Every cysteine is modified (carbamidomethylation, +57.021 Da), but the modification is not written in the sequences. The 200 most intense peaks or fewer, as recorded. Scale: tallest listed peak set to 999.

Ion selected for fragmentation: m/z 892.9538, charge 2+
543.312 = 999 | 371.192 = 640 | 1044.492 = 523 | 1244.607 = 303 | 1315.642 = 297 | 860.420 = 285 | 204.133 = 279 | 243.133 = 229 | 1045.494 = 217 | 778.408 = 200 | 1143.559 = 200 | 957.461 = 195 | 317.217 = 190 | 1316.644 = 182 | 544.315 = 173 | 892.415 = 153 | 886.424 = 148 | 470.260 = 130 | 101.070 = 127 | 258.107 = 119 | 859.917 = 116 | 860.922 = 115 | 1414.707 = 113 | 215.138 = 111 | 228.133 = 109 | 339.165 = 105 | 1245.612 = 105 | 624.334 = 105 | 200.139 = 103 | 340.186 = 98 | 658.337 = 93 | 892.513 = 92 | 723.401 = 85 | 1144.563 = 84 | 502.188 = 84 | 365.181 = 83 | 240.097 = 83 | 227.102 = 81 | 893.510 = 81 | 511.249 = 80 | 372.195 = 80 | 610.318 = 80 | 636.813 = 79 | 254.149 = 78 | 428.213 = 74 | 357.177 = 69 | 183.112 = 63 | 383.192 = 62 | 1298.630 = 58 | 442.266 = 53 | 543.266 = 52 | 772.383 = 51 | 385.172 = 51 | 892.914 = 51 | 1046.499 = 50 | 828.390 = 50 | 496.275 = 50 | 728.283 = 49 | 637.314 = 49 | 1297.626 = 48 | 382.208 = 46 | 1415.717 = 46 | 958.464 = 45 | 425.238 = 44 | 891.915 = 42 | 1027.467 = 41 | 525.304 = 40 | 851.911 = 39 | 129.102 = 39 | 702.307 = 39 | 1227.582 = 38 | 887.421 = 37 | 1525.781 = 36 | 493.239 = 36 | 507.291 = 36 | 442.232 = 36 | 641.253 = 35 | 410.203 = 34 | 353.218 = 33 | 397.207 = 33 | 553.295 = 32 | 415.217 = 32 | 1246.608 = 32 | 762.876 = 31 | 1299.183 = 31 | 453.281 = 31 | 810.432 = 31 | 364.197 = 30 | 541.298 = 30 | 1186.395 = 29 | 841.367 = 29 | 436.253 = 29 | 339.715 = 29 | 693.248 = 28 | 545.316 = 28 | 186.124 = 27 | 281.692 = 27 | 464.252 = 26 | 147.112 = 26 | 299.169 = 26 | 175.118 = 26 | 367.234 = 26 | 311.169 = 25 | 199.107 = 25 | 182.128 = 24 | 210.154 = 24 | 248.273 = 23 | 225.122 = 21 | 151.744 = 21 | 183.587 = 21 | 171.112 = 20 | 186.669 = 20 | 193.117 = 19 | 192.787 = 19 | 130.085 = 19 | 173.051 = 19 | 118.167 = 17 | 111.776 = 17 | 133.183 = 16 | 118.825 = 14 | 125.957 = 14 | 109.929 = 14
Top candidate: IEQVATVSANNDPEIGK (99%)
Mods: none; Calculated monoisotopic mass: 1783.8952 Da; Mass error: -1.2 ppm; Matched intensity: 70%; Backbone bonds with an ion: 14 of 16; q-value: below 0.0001; Neutral mass: 1783.893 Da
Marked peaks: 101.070: immonium Q, 129.102: y1-H2O+, 130.085: y1-NH3+, 147.112: y1+, 171.112: int. VA, 186.124: y2-H2O+, 199.107: int. PE-CO, 200.139: int. QV-CO, 204.133: y2+, 215.138: a2+, 225.122: b2-H2O+, 227.102: int. PE, 228.133: int. QV, 240.097: int. EQ-H2O, 243.133: b2+, 258.107: int. EQ, 299.169: int. QVA, 317.217: y3+, 339.165: int. EQV-H2O, 340.186: int. PEI, 357.177: int. EQV, 371.192: b3+, 372.195: b3+ 13C, 397.207: int. PEIG, 428.213: int. EQVA, 442.266: a4+, 470.260: b4+, 525.304: y5-H2O+, 541.298: b5+, 543.312: y5+, 544.315: y5+ 13C, 545.316: y5+ 13C2, 624.334: b6-H2O+, 658.337: y6+, 723.401: b7-H2O+, 762.876: y15-H2O++, 772.383: y7+, 810.432: b8-H2O+, 886.424: y8+, 887.421: y8+ 13C, 957.461: y9+, 958.464: y9+ 13C, 1027.467: y10-NH3+, 1044.492: y10+, 1045.494: y10+ 13C, 1046.499: y10+ 13C2, 1143.559: y11+, 1144.563: y11+ 13C, 1227.582: y12-NH3+, 1244.607: y12+, 1245.612: y12+ 13C, 1246.608: y12+ 13C2, 1297.626: y13-H2O+, 1298.630: y13-NH3+, 1315.642: y13+, 1316.644: y13+ 13C, 1414.707: y14+, 1415.717: y14+ 13C

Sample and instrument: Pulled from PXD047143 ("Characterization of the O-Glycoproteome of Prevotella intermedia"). The material is from Prevotella intermedia ATCC 25611 = DSM 20706. Conditions of this sample: strain: ATCC 25611. Proteins were subjected to digestion with trypsin. The peptides were measured on Orbitrap Fusion Lumos.